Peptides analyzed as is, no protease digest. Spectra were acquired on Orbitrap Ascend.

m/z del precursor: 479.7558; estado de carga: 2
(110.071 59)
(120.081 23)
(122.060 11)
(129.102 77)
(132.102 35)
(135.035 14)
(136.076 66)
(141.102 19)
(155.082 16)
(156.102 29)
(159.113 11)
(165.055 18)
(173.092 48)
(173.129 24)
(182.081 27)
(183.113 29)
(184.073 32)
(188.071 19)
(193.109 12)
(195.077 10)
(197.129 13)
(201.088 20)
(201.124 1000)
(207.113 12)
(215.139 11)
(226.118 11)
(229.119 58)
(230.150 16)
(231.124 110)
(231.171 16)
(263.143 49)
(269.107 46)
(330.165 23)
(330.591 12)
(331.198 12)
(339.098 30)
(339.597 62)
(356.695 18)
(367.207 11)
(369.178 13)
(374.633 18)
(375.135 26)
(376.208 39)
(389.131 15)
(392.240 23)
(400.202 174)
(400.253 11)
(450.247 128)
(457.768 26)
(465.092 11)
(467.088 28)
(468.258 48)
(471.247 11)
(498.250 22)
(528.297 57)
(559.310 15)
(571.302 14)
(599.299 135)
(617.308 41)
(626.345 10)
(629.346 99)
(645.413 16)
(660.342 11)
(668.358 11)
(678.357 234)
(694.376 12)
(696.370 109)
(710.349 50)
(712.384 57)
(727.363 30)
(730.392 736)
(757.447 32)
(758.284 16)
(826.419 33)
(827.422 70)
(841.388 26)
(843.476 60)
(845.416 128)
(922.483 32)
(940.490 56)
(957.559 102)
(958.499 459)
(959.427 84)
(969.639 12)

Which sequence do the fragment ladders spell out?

The neutral mass is 957.497 Da for the 2+ precursor at m/z 479.7558.

y ladder from the C-terminus, baseline water + proton = 19.018:
y1 132.102: +113.084 = L/I
y2 263.143: +131.041 = M
y3 400.202: +137.059 = H
y4 528.297: +128.095 = K
y5 629.346: +101.049 = T
y6 730.392: +101.046 = T
y7 843.476: +113.084 = L/I
Spacing between the final y ion and MH+: 115.03 = D

b ions in order from the N-terminus, measured from a proton (1.007):
b2 229.119: +228.112 = possibly D + L/I, or E + V, or M + P (order not shown)
b3 330.165: +101.046 = T
b5 559.310: +229.145 = possibly K + T (order not shown)
b6 696.370: +137.060 = H
From the last b ion up to MH+ less water: 244.12 = possibly F + P, or L/I + M (order not shown)

Spectrum assigned to DITTKHML (calc. 957.495 Da). Telling L from I takes more than these masses.

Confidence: firm, 99%
Explained peaks: imm. H at 110.071; y1 at 132.102; internal-IT-H2O at 197.129; a2 at 201.124; internal-IT at 215.139; b2 at 229.119; internal-TK at 230.150; y2 at 263.143; internal-HM at 269.107; b3 at 330.165; internal-TTK at 331.198; y6-H2O++ at 356.695; internal-TKH at 367.207; y3 at 400.202; internal-TTKH at 468.258; precursor-NH3++ at 471.247; internal-TKHM at 498.250; y4 at 528.297; b5 at 559.310; y5 at 629.346; b6-H2O at 678.357; b6 at 696.370; y6-H2O at 712.384; y6 at 730.392; y7 at 843.476; precursor at 958.499